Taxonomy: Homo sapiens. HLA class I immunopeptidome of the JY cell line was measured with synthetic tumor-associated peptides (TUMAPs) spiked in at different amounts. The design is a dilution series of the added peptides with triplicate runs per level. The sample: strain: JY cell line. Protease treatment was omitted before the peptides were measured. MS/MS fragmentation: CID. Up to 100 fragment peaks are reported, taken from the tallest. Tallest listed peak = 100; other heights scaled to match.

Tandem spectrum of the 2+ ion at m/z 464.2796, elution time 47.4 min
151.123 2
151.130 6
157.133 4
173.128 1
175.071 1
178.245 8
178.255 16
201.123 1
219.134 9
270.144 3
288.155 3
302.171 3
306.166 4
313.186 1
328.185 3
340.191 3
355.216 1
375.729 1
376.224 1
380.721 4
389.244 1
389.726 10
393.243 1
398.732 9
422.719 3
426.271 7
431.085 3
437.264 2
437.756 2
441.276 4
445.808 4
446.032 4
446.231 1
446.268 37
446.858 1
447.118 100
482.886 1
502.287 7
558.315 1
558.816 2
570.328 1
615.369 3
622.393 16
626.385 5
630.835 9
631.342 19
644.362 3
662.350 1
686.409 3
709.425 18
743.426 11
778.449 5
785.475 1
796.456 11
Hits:
1. SPKLPVSSL	moderate
2. QLAIPVSSL	very weak
Another sequence also explains some of the peaks.
Observed mass: 926.545 Da
What each peak is (top candidate): y2 = 219.134 | y3 = 306.166 | y5 = 502.287 | y6 = 615.369 | b3 = 313.186 | b4 = 426.271 | b6 = 622.393 | b7 = 709.425 | b7++ = 355.216 | b8 = 796.456 | b8++ = 398.732 | y2-H2O = 201.123 | y3-H2O = 288.155 | b8-H2O = 778.449 | b8-H2O++ = 389.726